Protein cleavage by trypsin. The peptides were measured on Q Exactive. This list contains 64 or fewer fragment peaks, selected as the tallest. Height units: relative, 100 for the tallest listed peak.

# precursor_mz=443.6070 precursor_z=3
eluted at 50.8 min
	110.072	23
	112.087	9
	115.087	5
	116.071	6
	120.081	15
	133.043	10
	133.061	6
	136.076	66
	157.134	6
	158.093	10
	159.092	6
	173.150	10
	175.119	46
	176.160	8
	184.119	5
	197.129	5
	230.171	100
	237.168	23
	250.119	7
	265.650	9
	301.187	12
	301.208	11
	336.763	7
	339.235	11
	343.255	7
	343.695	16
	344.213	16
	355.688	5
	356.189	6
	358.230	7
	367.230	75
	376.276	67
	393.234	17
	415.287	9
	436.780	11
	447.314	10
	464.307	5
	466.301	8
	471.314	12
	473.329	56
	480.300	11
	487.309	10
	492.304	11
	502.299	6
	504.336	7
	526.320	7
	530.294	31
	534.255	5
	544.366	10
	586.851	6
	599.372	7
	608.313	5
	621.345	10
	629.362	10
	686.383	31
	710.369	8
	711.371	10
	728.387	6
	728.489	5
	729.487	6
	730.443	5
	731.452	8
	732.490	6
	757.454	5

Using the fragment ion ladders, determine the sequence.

The 3+ precursor ion, m/z 443.6070, has neutral mass 1327.799 Da.

Take water plus a proton (19.018) as the start and read the y series from the C-terminus:
y1 376.276: +357.258 = K(+229.16)
y2 473.329: +97.053 = P
y3 544.366: +71.037 = A
Beyond the last y ion, up to the whole peptide (MH+): 784.44 = an unresolved gap

The b series is read from the N-terminus and starts from a proton (1.007):
b1 367.230: +366.223 = H with the terminal +229.16
b2 530.294: +163.064 = Y
b3 629.362: +99.068 = V
b4 686.383: +57.021 = G

From b 686.383, y 544.366 and the neutral mass: 99.06 = V

The match is the peptide [TMT6plex]-HYVGVAPK[TMT6plex]. Its calculated mass is 1327.802 Da.

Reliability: 99%
Peak assignments: 110.072: H immonium, 136.076: Y immonium, 184.119: b1^2+, 230.171: intact tag, 237.168: y2^2+, 265.650: b2^2+, 339.235: a1, 343.695: b4^2+, 367.230: b1, 376.276: y1, 393.234: b5^2+, 473.329: y2, 502.299: a2, 530.294: b2, 544.366: y3, 629.362: b3, 686.383: b4